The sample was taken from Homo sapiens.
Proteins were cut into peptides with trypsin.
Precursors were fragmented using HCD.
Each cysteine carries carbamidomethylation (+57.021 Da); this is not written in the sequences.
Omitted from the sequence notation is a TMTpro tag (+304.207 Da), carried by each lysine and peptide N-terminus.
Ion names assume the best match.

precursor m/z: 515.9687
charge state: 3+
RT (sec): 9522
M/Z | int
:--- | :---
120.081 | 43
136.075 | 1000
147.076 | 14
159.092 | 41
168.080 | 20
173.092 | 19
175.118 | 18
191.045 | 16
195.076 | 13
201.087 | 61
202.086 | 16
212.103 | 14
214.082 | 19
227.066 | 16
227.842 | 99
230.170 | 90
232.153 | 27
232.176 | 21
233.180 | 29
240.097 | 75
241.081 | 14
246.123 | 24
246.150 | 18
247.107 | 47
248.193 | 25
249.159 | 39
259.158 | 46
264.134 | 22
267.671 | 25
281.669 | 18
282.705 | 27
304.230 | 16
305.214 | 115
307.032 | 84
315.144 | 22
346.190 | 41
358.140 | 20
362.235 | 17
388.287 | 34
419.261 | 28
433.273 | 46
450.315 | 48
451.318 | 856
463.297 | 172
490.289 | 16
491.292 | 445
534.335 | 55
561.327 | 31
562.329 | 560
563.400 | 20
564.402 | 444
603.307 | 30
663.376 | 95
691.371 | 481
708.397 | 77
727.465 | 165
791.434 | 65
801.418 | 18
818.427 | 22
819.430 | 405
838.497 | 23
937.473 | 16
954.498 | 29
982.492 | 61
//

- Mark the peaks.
  imm. Y 136.075, imm. W 159.092, internal-AE-CO 173.092, internal-AE 201.087, y(2)^2 282.705, tag ion 305.214, y(1) 451.318, a(1) 463.297, b(1) 491.292, a(2) 534.335, b(2) 562.329, y(2) 564.402, a(3) 663.376, b(3) 691.371, y(3) 727.465, a(4) 791.434, b(4)-H2O 801.418, b(4) 819.430, y(4)-NH3 838.497, a(5) 954.498, b(5) 982.492

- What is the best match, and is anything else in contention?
  WAEQYLK (0.99)

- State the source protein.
  Endoplasmic reticulum resident protein 29 (ERP29, P30040), residues 198 to 204.

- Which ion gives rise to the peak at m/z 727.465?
  The peak at m/z 727.465 is assigned to y(3), which represents the last 3 residues (YLK), charge 1+.

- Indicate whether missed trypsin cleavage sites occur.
  No missed cleavages.

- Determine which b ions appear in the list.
  b1, b2, b3, b4 and b5.